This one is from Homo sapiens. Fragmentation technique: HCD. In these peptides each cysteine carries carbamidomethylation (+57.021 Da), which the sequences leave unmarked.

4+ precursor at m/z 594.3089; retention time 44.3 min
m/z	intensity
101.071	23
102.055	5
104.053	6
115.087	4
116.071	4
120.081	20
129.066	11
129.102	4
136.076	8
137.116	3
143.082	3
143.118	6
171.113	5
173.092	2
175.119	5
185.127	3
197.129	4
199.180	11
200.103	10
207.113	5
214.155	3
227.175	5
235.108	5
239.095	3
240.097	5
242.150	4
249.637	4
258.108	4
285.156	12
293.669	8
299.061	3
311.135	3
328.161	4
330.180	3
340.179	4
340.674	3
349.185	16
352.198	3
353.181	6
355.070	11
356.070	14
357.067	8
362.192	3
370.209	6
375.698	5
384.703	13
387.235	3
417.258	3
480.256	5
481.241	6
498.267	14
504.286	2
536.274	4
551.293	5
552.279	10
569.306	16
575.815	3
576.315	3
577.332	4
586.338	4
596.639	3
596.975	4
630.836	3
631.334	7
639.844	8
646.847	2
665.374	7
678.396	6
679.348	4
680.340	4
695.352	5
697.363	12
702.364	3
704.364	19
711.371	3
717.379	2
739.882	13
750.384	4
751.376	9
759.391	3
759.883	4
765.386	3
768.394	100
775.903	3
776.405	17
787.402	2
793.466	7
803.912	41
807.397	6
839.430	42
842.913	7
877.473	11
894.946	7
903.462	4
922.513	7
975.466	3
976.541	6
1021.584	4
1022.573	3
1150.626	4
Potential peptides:
1. QLQQAQAAGAEQ(+0.98)EVEKFTKRL (0.65)
2. QLQQAQAAGAEQEVEKFTKR(+0.98)L (0.25)
Positional isomers that this scan does not fully resolve.
Protein's organism: Homo sapiens
Peak identities for the leading candidate: 639.844 is y10^2; 704.364 is y11^2; 739.882 is y12^2; 803.912 is y14^2; 536.274 is y14^3; 903.462 is y16^2; 242.150 is b2; 370.209 is b3; 498.267 is b4; 569.306 is b5; 697.363 is b6; 768.394 is b7; 839.430 is b8; 630.836 is y10-H2O^2; 631.334 is y10-NH3^2; 759.391 is y13-H2O^2; 759.883 is y13-NH3^2; 894.946 is y16-NH3^2; 352.198 is b3-H2O; 353.181 is b3-NH3; 480.256 is b4-H2O; 481.241 is b4-NH3; 551.293 is b5-H2O; 552.279 is b5-NH3; 679.348 is b6-H2O; 680.340 is b6-NH3; 750.384 is b7-H2O; 751.376 is b7-NH3; 101.071 is a1; 214.155 is a2; 115.087 is int(AA-CO); 129.066 is int(AG); 143.082 is int(AA); 200.103 is int(QA); 240.097 is int(GAE-H2O); 258.108 is int(GAE); 328.161 is int(QQA); 102.055 is immonium E; 120.081 is immonium F